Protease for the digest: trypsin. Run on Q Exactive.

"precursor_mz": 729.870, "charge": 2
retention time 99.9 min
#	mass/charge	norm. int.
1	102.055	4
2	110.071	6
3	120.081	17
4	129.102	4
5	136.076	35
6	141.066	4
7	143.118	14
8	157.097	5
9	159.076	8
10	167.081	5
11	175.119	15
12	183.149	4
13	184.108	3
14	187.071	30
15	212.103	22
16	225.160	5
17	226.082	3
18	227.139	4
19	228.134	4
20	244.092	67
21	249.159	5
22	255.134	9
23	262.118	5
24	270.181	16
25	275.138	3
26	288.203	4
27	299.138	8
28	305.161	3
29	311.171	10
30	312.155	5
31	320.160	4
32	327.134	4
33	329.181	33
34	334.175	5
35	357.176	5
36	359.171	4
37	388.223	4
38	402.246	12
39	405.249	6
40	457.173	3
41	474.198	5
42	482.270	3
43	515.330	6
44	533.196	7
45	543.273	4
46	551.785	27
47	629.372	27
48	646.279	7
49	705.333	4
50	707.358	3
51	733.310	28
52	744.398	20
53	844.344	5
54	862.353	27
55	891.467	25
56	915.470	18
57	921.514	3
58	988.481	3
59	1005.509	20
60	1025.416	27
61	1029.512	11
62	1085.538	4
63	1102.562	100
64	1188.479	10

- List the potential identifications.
  GEGLPNFDNINIR
ID confidence: 99%

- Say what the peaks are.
  y1	175.12
y2	288.20
y3	402.25
y4	515.33
y5	629.37
y6	744.40
y7	891.47
y8	1005.51
y9	1102.56
y9(2+)	551.79
b2	187.07
b3	244.09
b4	357.18
y8-NH3	988.48
y9-NH3	1085.54
y9-NH3(2+)	543.27
b3-H2O	226.08
a2	159.08
a4	329.18
PN-CO internal	184.11
PN internal	212.10
NI internal	228.13
PNF internal	359.17
PNFD internal	474.20
E immonium	102.06
F immonium	120.08
Probably co-isolated: GFGAVNPLAEMQAR/2 at m/z 730.87, with b3 262.12, y6 705.33, y8 915.47, y9 1029.51